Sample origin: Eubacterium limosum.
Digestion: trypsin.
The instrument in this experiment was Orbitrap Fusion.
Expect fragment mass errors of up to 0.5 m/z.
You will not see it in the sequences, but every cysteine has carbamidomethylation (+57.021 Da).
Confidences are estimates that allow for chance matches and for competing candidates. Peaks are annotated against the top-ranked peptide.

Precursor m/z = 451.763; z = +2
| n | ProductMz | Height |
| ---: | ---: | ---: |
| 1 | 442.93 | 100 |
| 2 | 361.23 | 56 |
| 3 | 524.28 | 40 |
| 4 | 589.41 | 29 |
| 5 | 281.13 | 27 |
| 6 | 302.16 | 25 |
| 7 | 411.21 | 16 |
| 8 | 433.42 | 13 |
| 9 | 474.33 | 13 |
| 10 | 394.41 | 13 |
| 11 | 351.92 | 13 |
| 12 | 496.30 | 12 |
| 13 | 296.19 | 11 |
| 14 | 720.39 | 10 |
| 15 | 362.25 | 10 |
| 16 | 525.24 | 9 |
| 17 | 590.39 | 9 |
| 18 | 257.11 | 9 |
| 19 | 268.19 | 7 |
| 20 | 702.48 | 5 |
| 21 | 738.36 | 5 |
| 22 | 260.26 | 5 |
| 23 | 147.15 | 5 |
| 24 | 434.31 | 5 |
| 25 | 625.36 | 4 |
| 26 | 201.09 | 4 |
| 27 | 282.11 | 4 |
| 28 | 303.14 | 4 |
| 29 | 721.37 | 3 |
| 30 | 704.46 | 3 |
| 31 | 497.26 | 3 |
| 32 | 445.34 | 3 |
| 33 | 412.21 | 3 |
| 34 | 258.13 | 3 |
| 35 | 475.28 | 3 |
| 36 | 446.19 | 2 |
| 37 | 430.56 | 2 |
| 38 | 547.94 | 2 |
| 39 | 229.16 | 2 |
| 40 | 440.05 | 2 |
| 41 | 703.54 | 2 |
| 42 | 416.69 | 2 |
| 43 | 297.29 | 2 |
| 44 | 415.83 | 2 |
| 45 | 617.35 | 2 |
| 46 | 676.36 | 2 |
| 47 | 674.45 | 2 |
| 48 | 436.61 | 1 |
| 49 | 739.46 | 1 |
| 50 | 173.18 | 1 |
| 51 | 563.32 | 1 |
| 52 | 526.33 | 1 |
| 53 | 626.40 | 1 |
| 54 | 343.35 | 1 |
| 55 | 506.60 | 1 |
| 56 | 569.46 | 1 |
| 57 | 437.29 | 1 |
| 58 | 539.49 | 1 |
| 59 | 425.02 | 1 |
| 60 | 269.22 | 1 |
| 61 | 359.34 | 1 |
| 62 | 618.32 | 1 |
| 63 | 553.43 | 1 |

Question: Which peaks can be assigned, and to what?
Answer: 147.15 = y1 +K, 260.26 = y2 +I, 361.23 = y3 +T, 474.33 = y4 +I, 589.41 = y5 +D, 702.48 = y6 +I, 351.92 = y6++, 201.09 = b2 +EA, 296.19 = b3-H2O, 411.21 = b4-H2O, 524.28 = b5-H2O, 625.36 = b6-H2O, 738.36 = b7-H2O, 442.93 = precursor-H2O++, 362.25 = y3 M+1, 412.21 = b4-H2O M+1, 475.28 = y4 M+1, 525.24 = b5-H2O M+1, 590.39 = y5 M+1, 626.40 = b6-H2O M+1, 703.54 = y6 M+1, 739.46 = b7-H2O M+1

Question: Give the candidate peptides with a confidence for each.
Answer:
#1 EAIDITIK - near certain, 99%

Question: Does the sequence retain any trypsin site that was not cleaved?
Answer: Count: 0.

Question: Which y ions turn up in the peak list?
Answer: y1, y2, y3, y4, y5 and y6.

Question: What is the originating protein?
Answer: PTS glucitol/sorbitol transporter subunit IIB (B2M23_04055, A0AAC9W1J6), residues 173 to 180.

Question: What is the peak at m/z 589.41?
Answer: m/z 589.41 = y5; the last 5 residues (DITIK), charge 1+.